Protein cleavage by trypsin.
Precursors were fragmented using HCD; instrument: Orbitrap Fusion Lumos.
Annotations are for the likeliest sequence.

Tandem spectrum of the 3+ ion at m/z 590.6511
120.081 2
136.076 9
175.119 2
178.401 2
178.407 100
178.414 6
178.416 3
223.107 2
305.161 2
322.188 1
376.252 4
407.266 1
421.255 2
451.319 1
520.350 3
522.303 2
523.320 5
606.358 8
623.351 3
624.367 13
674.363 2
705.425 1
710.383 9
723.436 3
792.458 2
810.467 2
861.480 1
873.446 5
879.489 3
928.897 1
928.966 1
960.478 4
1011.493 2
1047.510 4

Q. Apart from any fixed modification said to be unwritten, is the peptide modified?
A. Yes, the peptide bears a TMTpro tag on the N-terminus.

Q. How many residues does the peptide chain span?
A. 13 residues long.

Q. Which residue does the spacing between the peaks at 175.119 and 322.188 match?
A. The distance between the peaks is 147.069, which fits the residue mass of phenylalanine (F), 147.068.

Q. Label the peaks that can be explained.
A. 624.367 [b_3], 710.383 [y_6], 136.076 [immonium Y], 606.358 [b_3-18], 523.320 [b_2], 873.446 [y_7], 1047.510 [y_9], 376.252 [b_1], 960.478 [y_8], 879.489 [b_6-18], 623.351 [y_5], 723.436 [b_4], 175.119 [y_1], 522.303 [y_4], 305.161 [y_2-17], 810.467 [b_5], 792.458 [b_5-18], 120.081 [immonium F], 421.255 [y_3], 322.188 [y_2], 705.425 [b_4-18]

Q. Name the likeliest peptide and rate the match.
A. [+304.2071]-AFTVSSYSTTVFR (0.99)

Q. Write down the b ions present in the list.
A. b1, b2, b3, b4 and b5.

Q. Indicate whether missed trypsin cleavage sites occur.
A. None present.